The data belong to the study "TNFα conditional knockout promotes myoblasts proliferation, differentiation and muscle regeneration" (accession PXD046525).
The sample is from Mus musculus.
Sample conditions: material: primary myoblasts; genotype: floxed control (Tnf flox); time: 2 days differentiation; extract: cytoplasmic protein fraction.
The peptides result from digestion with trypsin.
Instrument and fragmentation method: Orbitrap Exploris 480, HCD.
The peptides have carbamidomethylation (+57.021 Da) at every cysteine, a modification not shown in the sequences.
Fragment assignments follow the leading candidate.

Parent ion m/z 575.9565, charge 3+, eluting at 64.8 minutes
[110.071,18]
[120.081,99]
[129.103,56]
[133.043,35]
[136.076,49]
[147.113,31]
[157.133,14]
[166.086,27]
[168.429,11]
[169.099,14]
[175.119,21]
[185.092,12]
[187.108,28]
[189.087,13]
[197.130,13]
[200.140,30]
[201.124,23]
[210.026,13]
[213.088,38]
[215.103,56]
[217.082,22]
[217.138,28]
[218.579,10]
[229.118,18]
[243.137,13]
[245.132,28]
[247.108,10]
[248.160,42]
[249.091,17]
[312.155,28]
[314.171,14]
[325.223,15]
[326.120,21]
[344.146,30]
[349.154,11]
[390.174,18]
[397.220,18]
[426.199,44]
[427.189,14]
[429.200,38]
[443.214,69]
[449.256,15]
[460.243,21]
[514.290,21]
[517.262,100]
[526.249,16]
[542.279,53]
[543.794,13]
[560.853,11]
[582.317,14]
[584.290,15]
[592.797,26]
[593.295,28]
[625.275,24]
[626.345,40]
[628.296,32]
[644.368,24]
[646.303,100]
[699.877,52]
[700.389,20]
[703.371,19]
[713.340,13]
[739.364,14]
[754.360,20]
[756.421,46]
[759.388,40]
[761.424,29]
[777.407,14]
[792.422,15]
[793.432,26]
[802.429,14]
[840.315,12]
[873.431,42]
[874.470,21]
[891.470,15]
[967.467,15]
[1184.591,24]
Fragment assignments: {"y1": 147.113, "y2": 248.160, "y4": 460.243, "y5": 517.262, "y6": 646.303, "y7": 759.388, "y8": 873.431, "y11": 1184.591, "y11(2+)": 592.797, "b2": 215.103, "b4": 443.214, "b5": 542.279, "b7": 754.360, "b9": 967.467, "y1-H2O": 129.103, "y6-H2O": 628.296, "a2": 187.108, "a5": 514.290, "internal-DVP": 312.155, "internal-DID": 344.146, "internal-PDVN": 426.199, "y11(2+) M+1": 593.295}
Candidate: VDIDVPDVNIEGPDTK (near certain, 99%)
Calculated mass: 1724.8469 Da
Intensity explained: 43%
Backbone bonds with an ion: 11 of 15
From protein: AHNAK nucleoprotein (Ahnak, E9Q616)
Protein positions: 1539-1554
Protein's organism: Mus musculus
Order not shown by the fragments: V1-D2, I3-D4, P6-D7, P13-D14